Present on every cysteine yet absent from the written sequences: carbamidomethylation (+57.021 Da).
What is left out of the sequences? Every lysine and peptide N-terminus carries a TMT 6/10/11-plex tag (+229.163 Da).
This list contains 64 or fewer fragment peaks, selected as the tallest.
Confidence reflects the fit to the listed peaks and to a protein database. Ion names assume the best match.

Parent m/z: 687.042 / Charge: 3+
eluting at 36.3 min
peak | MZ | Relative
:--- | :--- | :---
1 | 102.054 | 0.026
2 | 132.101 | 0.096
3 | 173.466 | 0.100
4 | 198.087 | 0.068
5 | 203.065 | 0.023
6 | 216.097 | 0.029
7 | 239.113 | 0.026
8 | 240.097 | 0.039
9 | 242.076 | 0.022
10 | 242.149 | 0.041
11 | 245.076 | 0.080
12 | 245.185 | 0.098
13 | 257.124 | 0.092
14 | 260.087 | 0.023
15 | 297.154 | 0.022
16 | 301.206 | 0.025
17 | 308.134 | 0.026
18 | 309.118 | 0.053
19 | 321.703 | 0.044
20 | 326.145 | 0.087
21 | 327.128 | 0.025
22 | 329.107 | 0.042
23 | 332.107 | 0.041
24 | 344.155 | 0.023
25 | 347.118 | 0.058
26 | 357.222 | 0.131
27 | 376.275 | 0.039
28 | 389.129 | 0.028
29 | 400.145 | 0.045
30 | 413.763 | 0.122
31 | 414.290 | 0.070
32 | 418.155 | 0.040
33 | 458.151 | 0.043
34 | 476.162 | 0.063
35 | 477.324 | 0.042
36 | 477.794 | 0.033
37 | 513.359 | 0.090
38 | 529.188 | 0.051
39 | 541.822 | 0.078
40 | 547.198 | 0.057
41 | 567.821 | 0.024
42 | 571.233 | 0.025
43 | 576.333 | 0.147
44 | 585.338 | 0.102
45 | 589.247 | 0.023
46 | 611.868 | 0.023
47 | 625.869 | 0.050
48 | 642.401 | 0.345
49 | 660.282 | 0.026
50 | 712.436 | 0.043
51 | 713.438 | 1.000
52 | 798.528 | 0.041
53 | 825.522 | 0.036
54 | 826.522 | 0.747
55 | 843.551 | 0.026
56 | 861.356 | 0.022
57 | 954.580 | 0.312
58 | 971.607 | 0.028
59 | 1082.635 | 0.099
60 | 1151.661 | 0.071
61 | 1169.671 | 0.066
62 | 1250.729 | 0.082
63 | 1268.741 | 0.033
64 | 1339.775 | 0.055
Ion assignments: Imm-E (102.054), y1 (132.101), internal QS-H2O (198.087), internal SD (203.065), internal QS (216.097), internal GSD-H2O (242.076), internal IQ (242.149), internal DE (245.076), y2 (245.185), internal QQ (257.124), internal GSD (260.087), b1 (301.206), internal QQS-H2O (326.145), internal SDE (332.107), internal QQS (344.155), internal SGSD (347.118), internal GSDE (389.129), b2 (414.290), b3 (513.359), b4 (642.401), b5 (713.438), a6 (798.528), b6 (826.522), b7 (954.580), b8 (1082.635), b9-H2O (1151.661), b9 (1169.671), b10-H2O (1250.729), b10 (1268.741), b11 (1339.775)
What it could be:
1. AIVEAIQQSVASGSDELL (99%)
Modified residues: only the fixed ones | Monoisotopic mass: 2058.1048 Da | Bonds covered: 13 of 17 | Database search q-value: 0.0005 | Protein match: BZIP domain-containing protein (CTHT_0012120, G0S127) | Species: Chaetomium thermophilum

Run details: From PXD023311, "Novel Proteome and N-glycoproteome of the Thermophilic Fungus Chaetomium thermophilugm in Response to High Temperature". The sample was sourced from Thermochaetoides thermophila. Conditions of this sample: strain: CGMCC 3.17990; material: mycelium; medium: CCM medium; time: 3 days growth; temperature: 30, 50 and 55 °C mixed in one TMT set; fraction: 18. Protease used: trypsin. Setup: Q Exactive Plus, HCD.